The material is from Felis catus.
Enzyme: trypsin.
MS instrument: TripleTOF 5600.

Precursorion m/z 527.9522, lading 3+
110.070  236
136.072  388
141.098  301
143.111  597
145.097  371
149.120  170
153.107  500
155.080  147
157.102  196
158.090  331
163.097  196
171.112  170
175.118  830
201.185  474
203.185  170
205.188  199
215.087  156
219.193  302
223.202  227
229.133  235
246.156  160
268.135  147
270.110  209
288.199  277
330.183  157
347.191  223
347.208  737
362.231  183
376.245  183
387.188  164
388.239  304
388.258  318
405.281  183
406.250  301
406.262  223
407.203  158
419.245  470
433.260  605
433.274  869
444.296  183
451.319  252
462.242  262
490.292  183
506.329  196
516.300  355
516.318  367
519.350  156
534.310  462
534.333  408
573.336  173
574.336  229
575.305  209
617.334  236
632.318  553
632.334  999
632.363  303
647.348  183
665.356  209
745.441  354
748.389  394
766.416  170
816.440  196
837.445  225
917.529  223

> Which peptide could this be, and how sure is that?
(itraq8)-QTMTALGIDTAR 90%

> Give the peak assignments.
175.12 -> y1+, 246.16 -> y2+, 347.21 -> y3+, 575.31 -> y5+, 632.33 -> y6+, 433.27 -> b1+, 534.31 -> b2+, 665.36 -> b3+, 766.42 -> b4+, 837.45 -> b5+, 158.09 -> y1-NH3+, 229.13 -> y2-NH3+, 330.18 -> y3-NH3+, 516.30 -> b2-H2O+, 647.35 -> b3-H2O+, 748.39 -> b4-H2O+, 405.28 -> a1+, 506.33 -> a2+, 387.19 -> int(GIDT)

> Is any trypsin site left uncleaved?
Count: 0.